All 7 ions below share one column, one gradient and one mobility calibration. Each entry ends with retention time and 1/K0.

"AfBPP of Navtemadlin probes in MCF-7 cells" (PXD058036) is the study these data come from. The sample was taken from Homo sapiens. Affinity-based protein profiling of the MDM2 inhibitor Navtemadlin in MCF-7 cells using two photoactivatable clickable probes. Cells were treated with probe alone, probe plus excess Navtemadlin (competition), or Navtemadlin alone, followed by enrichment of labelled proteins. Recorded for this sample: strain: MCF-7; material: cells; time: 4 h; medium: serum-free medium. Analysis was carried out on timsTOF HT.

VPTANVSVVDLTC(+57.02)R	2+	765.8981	11.9	0.989
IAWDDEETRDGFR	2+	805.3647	9.5	1.049
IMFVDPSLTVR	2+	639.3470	16.0	0.931
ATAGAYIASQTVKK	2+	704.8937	6.3	1.010
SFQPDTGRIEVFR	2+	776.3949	10.2	1.070
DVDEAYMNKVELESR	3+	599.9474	9.6	0.870
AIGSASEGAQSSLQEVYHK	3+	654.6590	8.5	0.940